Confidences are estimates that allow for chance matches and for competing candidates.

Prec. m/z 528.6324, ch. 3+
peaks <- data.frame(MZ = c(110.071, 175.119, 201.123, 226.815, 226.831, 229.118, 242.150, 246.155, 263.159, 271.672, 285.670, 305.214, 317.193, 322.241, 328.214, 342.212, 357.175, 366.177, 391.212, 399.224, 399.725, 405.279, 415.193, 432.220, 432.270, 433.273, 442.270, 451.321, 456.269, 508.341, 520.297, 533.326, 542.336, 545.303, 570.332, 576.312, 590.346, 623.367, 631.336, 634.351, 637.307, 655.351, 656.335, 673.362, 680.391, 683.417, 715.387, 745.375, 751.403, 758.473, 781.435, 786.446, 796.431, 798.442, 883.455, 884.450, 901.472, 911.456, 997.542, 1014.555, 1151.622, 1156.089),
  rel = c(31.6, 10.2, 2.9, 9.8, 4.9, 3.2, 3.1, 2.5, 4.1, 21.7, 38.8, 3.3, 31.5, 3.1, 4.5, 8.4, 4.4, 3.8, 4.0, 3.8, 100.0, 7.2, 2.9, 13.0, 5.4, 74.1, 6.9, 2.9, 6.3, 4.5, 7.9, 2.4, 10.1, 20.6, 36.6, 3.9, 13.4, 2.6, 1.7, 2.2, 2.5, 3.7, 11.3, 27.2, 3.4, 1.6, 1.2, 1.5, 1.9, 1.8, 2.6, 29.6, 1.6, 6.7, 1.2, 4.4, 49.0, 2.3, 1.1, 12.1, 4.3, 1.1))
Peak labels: 175.119 is y1 +R | 246.155 is y2 +A | 317.193 is y3 +A | 432.220 is y4 +D | 545.303 is y5 +L | 673.362 is y6 +Q | 786.446 is y7 +I | 901.472 is y8 +D | 1014.555 is y9 +L | 1151.622 is y10 +H | 576.312 is y10^2 | 433.273 is b1 +[+304.2071]-Q | 570.332 is b2 +H | 285.670 is b2^2 | 683.417 is b3 +L | 342.212 is b3^2 | 798.442 is b4 +D | 399.725 is b4^2 | 456.269 is b5^2 +I | 520.297 is b6^2 +Q | 634.351 is b8^2 +LD | 415.193 is y4-NH3 | 655.351 is y6-H2O | 656.335 is y6-NH3 | 883.455 is y8-H2O | 884.450 is y8-NH3 | 391.212 is b4-NH3^2 | 405.279 is a1 | 542.336 is a2 | 201.123 is internal-LD-CO | 229.118 is internal-LD | 242.150 is internal-IQ | 357.175 is internal-DIQ | 366.177 is internal-HLD | 110.071 is imm(H) | 305.214 is whole tag
Match: [+304.2071]-QHLDIQLDAAR [99%]
PTMs: a TMTpro tag on the N-terminus | Formula: C62[13C]7H115N19[15N]2O21 | Precursor mass error: +0.1 ppm | Intensity explained: 84% | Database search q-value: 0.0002 | Measured neutral mass: 1582.875 Da | Order taken from the database: none

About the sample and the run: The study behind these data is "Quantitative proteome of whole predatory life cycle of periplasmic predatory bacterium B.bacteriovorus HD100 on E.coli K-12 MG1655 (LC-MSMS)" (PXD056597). The origin of the sample is Bdellovibrio bacteriovorus HD100. The sample: strain: HD100 and K-12 MG1655; material: cell pellet; genotype: wild type; medium: Ca/HEPES buffer. The digesting enzyme was trypsin. The data come from Orbitrap Fusion Lumos.